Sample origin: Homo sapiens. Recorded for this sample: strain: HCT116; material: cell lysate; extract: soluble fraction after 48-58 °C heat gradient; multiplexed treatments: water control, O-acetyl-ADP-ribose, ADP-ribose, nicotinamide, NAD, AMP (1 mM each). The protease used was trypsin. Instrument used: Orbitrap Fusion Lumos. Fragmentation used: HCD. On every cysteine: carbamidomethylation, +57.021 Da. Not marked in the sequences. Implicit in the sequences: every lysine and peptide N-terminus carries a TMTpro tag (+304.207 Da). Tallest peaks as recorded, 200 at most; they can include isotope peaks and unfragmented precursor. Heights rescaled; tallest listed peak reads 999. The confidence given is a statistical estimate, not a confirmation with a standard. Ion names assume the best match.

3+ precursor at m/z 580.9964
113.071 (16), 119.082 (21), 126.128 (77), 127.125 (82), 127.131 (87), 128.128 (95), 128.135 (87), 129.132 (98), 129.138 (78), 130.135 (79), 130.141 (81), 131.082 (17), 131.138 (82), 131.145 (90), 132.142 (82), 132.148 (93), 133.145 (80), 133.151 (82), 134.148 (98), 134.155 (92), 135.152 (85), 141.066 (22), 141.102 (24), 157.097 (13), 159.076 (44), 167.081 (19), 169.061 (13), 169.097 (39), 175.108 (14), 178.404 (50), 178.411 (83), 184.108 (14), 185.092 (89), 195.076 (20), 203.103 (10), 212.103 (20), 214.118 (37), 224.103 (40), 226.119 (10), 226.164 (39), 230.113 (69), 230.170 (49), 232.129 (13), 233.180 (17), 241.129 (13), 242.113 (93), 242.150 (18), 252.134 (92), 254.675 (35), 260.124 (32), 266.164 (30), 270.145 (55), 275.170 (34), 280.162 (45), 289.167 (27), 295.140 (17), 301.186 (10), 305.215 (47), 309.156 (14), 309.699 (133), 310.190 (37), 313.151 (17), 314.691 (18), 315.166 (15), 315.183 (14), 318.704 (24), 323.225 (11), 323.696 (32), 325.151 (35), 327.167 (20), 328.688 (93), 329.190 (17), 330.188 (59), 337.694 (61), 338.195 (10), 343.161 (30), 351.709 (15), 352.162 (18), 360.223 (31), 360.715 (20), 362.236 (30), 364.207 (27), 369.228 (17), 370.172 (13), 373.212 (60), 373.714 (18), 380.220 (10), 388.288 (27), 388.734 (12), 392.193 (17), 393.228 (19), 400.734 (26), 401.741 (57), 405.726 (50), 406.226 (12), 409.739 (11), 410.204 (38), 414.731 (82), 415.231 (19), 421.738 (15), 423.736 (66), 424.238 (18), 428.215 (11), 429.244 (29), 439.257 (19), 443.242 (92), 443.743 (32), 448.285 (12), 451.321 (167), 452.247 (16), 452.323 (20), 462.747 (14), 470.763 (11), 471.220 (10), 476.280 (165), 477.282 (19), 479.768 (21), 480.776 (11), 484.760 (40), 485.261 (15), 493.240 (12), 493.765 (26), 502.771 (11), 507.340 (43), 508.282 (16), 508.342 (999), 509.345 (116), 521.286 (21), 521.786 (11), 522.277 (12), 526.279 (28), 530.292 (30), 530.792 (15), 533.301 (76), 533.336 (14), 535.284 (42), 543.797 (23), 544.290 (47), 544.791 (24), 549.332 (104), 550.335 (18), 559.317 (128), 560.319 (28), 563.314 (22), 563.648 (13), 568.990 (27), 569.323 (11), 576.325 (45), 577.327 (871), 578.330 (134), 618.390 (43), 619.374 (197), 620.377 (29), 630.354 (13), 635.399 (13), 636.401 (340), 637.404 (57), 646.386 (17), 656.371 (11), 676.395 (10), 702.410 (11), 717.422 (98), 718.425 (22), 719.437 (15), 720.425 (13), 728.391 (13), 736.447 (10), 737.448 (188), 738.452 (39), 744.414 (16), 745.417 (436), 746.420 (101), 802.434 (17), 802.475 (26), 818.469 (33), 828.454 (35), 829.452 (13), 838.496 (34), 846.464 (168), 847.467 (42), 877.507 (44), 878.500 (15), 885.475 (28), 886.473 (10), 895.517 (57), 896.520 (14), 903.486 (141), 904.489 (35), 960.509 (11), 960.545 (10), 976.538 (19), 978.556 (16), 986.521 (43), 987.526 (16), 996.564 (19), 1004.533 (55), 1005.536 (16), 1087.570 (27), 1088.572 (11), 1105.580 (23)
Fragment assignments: 126.128 is reporter ion, 127.125 is reporter ion, 127.131 is reporter ion, 128.128 is reporter ion, 128.135 is reporter ion, 129.132 is reporter ion, 129.138 is reporter ion, 130.135 is reporter ion, 130.141 is reporter ion, 131.082 is int(TG-CO), 131.138 is reporter ion, 131.145 is reporter ion, 132.142 is reporter ion, 132.148 is reporter ion, 133.145 is reporter ion, 133.151 is reporter ion, 134.148 is reporter ion, 134.155 is reporter ion, 135.152 is reporter ion, 141.066 is int(TG-H2O), 141.102 is int(PA-CO), 159.076 is int(TG), 169.097 is int(PA), 175.108 is int(TT-CO), 185.092 is int(TT-H2O), 203.103 is int(TT), 212.103 is int(TQ-H2O), 226.164 is y1(2+), 230.113 is int(TQ), 242.113 is int(TGT-H2O), 252.134 is int(TPA-H2O), 254.675 is y2(2+), 260.124 is int(TGT), 270.145 is int(TPA), 295.140 is int(NTP-H2O), 305.215 is tag ion, 310.190 is y3-NH3(2+), 313.151 is int(NTP), 318.704 is y3(2+), 327.167 is int(PATG), 360.223 is y4-H2O(2+), 360.715 is y4-NH3(2+), 362.236 is b1, 369.228 is y4(2+), 428.215 is int(PATGT), 439.257 is y6-H2O(2+), 448.285 is a2, 451.321 is y1, 452.323 is y1 M+1, 476.280 is b2, 477.282 is b2 M+1, 508.342 is y2, 509.345 is y2 M+1, 549.332 is a3, 550.335 is a3 M+1, 559.317 is b3-H2O, 560.319 is b3-H2O M+1, 577.327 is b3, 578.330 is b3 M+1, 618.390 is y3-H2O, 619.374 is y3-NH3, 620.377 is y3-NH3 M+1, 636.401 is y3, 637.404 is y3 M+1, 656.371 is b4-H2O, 717.422 is a5, 718.425 is a5 M+1, 719.437 is y4-H2O, 720.425 is y4-NH3, 728.391 is b5-NH3, 737.448 is y4, 738.452 is y4 M+1, 745.417 is b5, 746.420 is b5 M+1, 818.469 is a6, 828.454 is b6-H2O, 829.452 is b6-H2O M+1, 838.496 is y5, 846.464 is b6, 847.467 is b6 M+1, 877.507 is y6-H2O, 885.475 is b7-H2O, 886.473 is b7-H2O M+1, 895.517 is y6, 896.520 is y6 M+1, 903.486 is b7, 904.489 is b7 M+1, 976.538 is a8, 978.556 is y7-H2O, 986.521 is b8-H2O, 987.526 is b8-H2O M+1, 996.564 is y7, 1004.533 is b8, 1005.536 is b8 M+1, 1087.570 is b9-H2O, 1088.572 is b9-H2O M+1, 1105.580 is b9
Proposed peptide: GNTPATGTTQGK
Assignment confidence: 0.99
Close rivals: n/a
Monoisotopic mass: 1739.9663 Da
Mass error: +0.6 ppm
Cleavages seen: 10 of 11
Source protein: Ribosome-binding protein 1 (RRBP1, Q9P2E9)
Observed mass: 1739.967 Da